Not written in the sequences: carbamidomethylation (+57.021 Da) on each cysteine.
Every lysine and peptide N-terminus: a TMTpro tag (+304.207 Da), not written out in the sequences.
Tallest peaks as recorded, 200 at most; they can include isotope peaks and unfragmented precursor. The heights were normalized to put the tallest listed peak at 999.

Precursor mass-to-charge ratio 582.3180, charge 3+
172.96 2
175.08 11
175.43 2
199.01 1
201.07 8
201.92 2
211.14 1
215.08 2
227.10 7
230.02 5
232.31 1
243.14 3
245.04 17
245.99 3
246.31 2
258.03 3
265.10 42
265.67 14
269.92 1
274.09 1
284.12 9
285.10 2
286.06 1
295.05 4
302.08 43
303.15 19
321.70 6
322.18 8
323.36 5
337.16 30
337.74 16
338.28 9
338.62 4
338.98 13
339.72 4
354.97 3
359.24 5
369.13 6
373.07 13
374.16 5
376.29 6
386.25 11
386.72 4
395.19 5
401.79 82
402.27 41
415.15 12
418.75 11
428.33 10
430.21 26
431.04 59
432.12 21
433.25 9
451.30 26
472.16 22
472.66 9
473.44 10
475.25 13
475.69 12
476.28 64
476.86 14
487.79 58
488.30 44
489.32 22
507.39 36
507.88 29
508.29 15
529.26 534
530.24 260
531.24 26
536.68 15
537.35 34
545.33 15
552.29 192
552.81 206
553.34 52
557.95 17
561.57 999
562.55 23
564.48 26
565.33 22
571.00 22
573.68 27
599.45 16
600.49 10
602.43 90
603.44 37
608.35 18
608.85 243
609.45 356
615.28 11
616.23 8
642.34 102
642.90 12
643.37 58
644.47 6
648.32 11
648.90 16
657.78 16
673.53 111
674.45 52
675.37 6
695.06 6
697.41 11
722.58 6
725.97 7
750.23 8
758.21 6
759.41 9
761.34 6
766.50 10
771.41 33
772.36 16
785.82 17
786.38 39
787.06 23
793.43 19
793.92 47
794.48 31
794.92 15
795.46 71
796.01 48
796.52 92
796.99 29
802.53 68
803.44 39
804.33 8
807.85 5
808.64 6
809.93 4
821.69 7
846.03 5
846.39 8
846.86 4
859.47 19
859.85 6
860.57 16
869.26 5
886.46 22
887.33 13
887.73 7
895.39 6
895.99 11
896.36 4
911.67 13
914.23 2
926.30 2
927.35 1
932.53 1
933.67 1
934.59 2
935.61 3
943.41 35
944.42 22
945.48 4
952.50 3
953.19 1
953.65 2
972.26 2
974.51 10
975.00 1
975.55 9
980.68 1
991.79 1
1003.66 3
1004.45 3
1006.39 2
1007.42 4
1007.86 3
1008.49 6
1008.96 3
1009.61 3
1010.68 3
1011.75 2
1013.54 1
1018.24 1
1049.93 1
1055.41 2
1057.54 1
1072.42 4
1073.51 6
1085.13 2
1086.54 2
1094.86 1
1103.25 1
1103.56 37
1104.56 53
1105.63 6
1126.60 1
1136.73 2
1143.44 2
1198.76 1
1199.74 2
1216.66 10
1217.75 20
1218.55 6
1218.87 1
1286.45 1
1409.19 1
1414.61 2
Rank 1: ALLAEGDELPEGAR (99%)
Modified residues: only the fixed ones
Chemical formula: C69[13C]7H126N18[15N]2O26
Error: -0.3 ppm
Explained intensity: 32%
Bonds covered: 7 of 13
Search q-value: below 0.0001
Protein's organism: Streptomyces formicae
Order taken from the database: A1-L3, P10-R14
Fragment ions:
529.26  y5
265.10  y5²⁺
642.34  y6
771.41  y7
886.46  y8
943.41  y9
472.16  y9²⁺
602.43  b3
673.53  b4
802.53  b5
401.79  b5²⁺
487.79  b7²⁺
1103.56  b8
552.29  b8²⁺
608.85  b9²⁺
603.44  b3+i
674.45  b4+i
772.36  y7+i
803.44  b5+i
887.33  y8+i
944.42  y9+i

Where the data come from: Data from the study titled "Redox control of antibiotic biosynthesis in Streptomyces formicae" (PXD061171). The sample comes from Streptomyces formicae. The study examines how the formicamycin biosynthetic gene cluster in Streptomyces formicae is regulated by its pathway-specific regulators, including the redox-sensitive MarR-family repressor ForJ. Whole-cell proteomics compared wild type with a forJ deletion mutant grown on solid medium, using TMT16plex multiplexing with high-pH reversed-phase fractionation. Sample details: material: whole-cell biomass; medium: SFM agar; time: 5 days growth. Digestion protease: trypsin. Instrument: Orbitrap Eclipse (fragmentation by CID). Fragment tolerance: 0.5 m/z.